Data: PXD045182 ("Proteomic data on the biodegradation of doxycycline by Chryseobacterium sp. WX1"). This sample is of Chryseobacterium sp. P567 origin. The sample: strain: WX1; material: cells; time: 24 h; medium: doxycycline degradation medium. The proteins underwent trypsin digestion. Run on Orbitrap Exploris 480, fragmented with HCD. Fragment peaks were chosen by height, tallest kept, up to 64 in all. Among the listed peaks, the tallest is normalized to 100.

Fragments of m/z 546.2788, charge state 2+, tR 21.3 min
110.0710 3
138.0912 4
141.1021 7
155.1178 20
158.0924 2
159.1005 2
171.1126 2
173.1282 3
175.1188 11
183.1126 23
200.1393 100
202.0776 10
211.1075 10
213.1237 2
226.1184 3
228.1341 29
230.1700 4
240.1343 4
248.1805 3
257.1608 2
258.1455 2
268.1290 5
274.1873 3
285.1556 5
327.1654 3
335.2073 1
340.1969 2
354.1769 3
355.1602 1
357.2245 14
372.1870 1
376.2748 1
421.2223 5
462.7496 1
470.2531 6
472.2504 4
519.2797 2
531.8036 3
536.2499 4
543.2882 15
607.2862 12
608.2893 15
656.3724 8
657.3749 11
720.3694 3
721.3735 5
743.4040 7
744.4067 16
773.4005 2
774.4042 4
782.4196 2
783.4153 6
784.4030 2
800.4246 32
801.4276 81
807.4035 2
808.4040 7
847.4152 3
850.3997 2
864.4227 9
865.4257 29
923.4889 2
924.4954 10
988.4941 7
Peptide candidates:
#1 NLGSIADM[+15.9949]VR (99%)
Chemical formula: C44H78N14O16S
Intensity explained: 49%
Bond coverage: 8 of 9
Labelled peaks:
ion	m/z
y1	175.1188
y2	274.1873
y3	421.2223
y4	536.2499
y5	607.2862
y6	720.3694
y7	807.4035
y8	864.4227
b2	228.1341
b3	285.1556
b4	372.1870
y1-NH3	158.0924
y3-CH4SO	357.2245
y4-CH4SO	472.2504
y5-CH4SO	543.2882
y6-CH4SO	656.3724
y7-CH4SO	743.4040
y8-CH4SO	800.4246
b2-NH3	211.1075
b3-NH3	268.1290
b4-H2O	354.1769
b4-NH3	355.1602
a2	200.1393
a3	257.1608
internal LGS-H2O	240.1343
internal LGS	258.1455